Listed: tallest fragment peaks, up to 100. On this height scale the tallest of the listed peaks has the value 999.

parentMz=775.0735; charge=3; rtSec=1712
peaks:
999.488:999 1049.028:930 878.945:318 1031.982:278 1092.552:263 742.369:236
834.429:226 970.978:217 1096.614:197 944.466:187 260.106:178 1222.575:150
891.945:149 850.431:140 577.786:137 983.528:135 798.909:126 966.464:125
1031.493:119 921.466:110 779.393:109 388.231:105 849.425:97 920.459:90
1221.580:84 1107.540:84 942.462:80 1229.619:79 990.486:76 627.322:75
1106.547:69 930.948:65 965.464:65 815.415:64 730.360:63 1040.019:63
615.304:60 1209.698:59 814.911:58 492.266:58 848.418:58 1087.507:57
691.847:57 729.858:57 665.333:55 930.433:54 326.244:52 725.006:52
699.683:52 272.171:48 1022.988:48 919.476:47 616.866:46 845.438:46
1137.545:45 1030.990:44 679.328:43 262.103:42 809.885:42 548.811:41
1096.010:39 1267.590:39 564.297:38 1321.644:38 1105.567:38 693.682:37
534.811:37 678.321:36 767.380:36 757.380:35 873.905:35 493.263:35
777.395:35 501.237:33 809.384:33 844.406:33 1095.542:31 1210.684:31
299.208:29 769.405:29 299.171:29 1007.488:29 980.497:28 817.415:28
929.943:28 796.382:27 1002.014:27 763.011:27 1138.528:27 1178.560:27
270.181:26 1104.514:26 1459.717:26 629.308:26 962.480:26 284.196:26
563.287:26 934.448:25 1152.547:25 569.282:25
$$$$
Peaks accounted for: 270.181 int(LVG), 326.244 b(3), 388.231 y(3), 569.282 y(9)-NH3^2, 577.786 y(9)^2, 627.322 y(10)^2, 691.847 y(11)^2, 699.683 y(19)^3, 742.369 y(12)^2, 769.405 parent-NH3^3, 798.909 y(13)^2, 834.429 y(14)^2, 845.438 y(6), 891.945 y(15)^2, 942.462 y(16)^2, 970.978 y(17)^2, 990.486 y(18)-H2O^2, 999.488 y(18)^2, 1040.019 y(19)-H2O^2, 1049.028 y(19)^2, 1105.567 y(20)^2, 1137.545 y(9)-NH3
Top hit: LLVGGTDAITEVPPDRWDVNR
Confidence: near certain, 99%
Modified residues: none
Chemical formula: C102H163N29O33
Calculated monoisotopic mass: 2322.1968 Da
Bonds covered: 14 of 20
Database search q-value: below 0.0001
Protein: Polyketide synthase type I (MXAN_4530, Q1D3S5)
Position in protein: 188-208
Species: Myxococcus xanthus
Order not fixed by the main ion series: P13-D15, R16-D18, V19-R21

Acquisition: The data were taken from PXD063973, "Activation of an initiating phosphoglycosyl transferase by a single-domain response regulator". Sample species: Myxococcus xanthus DK 1622. The sample: strain: DK1622 background; material: cells. Proteolysis was carried out with trypsin. Spectra were acquired by HCD fragmentation; the instrument was Orbitrap Exploris 480.